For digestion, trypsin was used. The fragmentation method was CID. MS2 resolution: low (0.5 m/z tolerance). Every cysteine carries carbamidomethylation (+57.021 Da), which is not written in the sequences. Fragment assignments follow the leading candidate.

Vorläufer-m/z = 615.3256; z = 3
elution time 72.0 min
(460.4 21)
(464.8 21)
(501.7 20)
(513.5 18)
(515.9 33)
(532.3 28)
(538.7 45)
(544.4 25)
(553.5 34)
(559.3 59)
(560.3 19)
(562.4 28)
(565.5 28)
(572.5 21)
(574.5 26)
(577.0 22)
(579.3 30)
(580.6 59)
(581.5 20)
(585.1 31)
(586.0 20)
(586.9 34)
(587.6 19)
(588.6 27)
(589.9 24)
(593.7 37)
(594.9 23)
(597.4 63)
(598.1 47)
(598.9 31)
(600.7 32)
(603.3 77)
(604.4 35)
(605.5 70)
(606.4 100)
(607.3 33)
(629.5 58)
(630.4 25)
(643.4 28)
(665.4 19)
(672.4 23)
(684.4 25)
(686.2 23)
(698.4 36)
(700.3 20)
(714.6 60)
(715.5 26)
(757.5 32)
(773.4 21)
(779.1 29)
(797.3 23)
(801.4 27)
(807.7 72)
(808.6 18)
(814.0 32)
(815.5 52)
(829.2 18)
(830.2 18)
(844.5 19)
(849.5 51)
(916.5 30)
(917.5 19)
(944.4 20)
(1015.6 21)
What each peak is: 460.4 (y4), 464.8 (b9 2+), 559.3 (y5), 560.3 (y5 iso1), 572.5 (y10 2+), 586.9 (b11 2+), 643.4 (b12 2+), 672.4 (y6), 757.5 (b14 2+), 801.4 (y7), 814.0 (b15 2+), 815.5 (y15 2+ or b8), 849.5 (b16 2+), 916.5 (y8), 917.5 (y8 iso1)
Assignment: TLAETNANLDEIVELAK
Estimated probability: 0.90
Modifications: none | Molecular formula: C79H134N20O30 | Precursor neutral mass: 1842.955 Da